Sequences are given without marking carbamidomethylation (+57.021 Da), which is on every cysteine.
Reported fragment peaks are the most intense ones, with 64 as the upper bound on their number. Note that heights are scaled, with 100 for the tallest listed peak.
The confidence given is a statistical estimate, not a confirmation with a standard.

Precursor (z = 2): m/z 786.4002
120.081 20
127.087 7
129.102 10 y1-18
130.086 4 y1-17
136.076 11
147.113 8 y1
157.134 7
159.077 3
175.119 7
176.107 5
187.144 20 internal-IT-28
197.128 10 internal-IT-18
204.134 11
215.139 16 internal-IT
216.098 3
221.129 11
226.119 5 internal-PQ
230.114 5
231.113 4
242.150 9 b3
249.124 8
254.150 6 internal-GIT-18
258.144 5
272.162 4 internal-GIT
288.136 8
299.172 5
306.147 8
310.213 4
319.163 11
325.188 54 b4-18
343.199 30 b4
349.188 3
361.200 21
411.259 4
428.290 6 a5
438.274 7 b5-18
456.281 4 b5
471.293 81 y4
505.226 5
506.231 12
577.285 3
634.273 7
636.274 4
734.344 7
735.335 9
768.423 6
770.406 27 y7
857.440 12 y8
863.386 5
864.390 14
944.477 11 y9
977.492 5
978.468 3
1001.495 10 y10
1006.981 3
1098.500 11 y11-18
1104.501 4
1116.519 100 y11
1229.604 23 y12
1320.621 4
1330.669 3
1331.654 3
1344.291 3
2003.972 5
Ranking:
  AGITIN[Deamidated]GSSPSDPQVK, 99%
PTMs: deamidation on N6; Matched intensity: 63%; Backbone bonds with an ion: 9 of 15; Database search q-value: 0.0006; Precursor neutral mass: 1570.786 Da; Residues the ladder does not order: A1-I3, P10-D12, P13-V15

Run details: Sampled organism(s): Enterobacter cloacae. Sample conditions: strain: ATCC 23355; material: cell lysate; extract: streptavidin enrichment of click-labelled proteins. Digestion: trypsin. Instrument = Q Exactive Plus. The peak lists were processed by MaxQuant, which moves fragments of known charge to their 1+ m/z.